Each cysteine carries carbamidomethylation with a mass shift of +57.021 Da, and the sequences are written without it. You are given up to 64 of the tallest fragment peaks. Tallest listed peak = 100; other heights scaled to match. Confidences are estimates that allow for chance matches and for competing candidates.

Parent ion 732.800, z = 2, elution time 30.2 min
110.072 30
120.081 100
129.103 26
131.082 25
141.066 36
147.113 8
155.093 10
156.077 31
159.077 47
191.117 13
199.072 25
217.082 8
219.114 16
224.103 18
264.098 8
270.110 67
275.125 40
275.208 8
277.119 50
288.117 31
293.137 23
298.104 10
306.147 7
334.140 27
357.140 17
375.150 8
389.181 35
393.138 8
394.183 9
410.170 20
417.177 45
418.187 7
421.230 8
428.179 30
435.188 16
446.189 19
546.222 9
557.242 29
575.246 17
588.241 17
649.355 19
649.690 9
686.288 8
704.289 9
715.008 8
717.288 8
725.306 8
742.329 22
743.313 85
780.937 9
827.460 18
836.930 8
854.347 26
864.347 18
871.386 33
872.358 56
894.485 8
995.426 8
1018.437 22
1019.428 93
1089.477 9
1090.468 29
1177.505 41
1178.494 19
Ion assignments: 156.077 = y1, 293.137 = y2, 394.183 = y3, 557.242 = y4, 686.288 = y5, 743.313 = y6, 872.358 = y7, 1019.428 = y8, 1090.468 = y9, 1177.505 = y10, 704.289 = y12^2, 159.077 = b2, 288.117 = b3, 375.150 = b4, 446.189 = b5, 275.125 = y2-H2O, 725.306 = y6-H2O, 854.347 = y7-H2O, 141.066 = b2-H2O, 270.110 = b3-H2O, 357.140 = b4-H2O, 428.179 = b5-H2O, 575.246 = b6-H2O, 131.082 = a2, 191.117 = AF-CO internal, 199.072 = ES-H2O internal, 217.082 = ES internal, 219.114 = AF internal, 277.119 = FE internal, 306.147 = SAF internal, 334.140 = FEG internal, 435.188 = ESAF internal, 110.072 = immonium H, 120.081 = immonium F
Possible peptides:
  GTESAFEGEYTHH (confidence 0.90)
Modifications: none
Molecular formula: C63H85N17O24
Theoretical neutral mass: 1463.5953 Da
Organism: Homo sapiens

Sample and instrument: This one is from Homo sapiens. Frag. method: HCD.